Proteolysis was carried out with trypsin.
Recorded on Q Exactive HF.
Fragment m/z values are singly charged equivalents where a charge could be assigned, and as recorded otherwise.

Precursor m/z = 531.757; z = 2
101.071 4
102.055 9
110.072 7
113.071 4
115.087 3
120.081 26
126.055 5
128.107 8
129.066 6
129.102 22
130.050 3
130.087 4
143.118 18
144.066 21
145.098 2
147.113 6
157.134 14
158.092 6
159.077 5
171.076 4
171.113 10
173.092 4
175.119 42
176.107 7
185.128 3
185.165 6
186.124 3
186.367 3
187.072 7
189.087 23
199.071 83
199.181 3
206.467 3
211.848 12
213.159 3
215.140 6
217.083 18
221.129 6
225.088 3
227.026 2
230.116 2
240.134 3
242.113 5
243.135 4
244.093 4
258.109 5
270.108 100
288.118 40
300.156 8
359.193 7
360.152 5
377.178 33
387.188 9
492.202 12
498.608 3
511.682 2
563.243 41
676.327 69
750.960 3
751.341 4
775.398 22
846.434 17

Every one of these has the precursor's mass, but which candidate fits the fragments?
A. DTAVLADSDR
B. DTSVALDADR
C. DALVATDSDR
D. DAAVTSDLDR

It's A: DTAVLADSDR. Counting the matched b and y ions gives 10 for A, 3 for B, 5 for C and 3 for D.

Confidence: high, 99%
Annotation: 270.108 -> b3-H2O | 199.071 -> b2-H2O | 676.327 -> y6 | 175.119 -> y1 | 563.243 -> y5 | 288.118 -> b3 | 377.178 -> y3 | 189.087 -> a2 | 775.398 -> y7 | 143.118 -> int AV-CO | 217.083 -> b2 | 846.434 -> y8 | 157.134 -> int LA-CO | 492.202 -> y4 | 171.113 -> int AV | 387.188 -> b4 | 300.156 -> int LAD | 187.072 -> int AD | 359.193 -> a4 | 158.092 -> y1-NH3 | 185.165 -> int VL-CO | 159.077 -> int AD-CO | 360.152 -> y3-NH3 | 173.092 -> int TA | 185.128 -> int LA | 213.159 -> int VL | 145.098 -> int TA-CO